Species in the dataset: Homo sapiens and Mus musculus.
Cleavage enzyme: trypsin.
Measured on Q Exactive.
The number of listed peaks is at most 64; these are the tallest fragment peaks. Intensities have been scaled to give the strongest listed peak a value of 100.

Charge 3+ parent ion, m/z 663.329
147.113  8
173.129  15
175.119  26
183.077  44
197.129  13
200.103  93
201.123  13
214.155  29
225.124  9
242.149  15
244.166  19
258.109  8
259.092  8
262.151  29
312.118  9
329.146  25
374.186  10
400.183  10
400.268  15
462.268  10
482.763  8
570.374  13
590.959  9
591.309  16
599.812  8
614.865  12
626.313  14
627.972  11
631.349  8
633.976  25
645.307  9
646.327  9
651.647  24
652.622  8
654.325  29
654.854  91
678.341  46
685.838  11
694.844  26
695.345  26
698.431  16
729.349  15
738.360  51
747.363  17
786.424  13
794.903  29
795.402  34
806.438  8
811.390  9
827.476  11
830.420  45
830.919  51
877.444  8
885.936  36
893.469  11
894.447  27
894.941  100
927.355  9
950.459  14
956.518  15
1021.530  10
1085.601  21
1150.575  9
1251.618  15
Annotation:
- 175.12: y1
- 262.15: y2
- 462.27: y4
- 591.31: y5
- 678.34: y6
- 806.44: y7
- 893.47: y8
- 1021.53: y9
- 1150.58: y10
- 1251.62: y11
- 626.31: y11(2+)
- 694.84: y12(2+)
- 738.36: y13(2+)
- 794.90: y14(2+)
- 830.42: y15(2+)
- 894.94: y16(2+)
- 200.10: b2
- 329.15: b3
- 400.18: b4
- 685.84: y12-H2O(2+)
- 729.35: y13-H2O(2+)
- 885.94: y16-H2O(2+)
- 950.46: y17-NH3(2+)
- 183.08: b2-NH3
- 312.12: b3-NH3
- 811.39: b15-H2O(2+)
- 173.13: internal LS-CO
- 201.12: internal LS
- 258.11: internal QE
- 695.35: y12(2+)+i
- 795.40: y14(2+)+i
- 830.92: y15(2+)+i
Top hit: AQEALSHTEQSKSELSSR, probability 0.99
Molecular formula: C80H134N26O33
Theoretical neutral mass: 1986.9607 Da
Observed mass: 1986.965 Da
Order not fixed by the main ion series: A1-Q2, L15-S16
Likely interfering peptide: QLEEEQAVRPK, 2+, precursor 663.85. Ions: y1 147.11, b2 242.15, y2 244.17, y3 400.27, y5 570.37, y6 698.43, y7 827.48, y8 956.52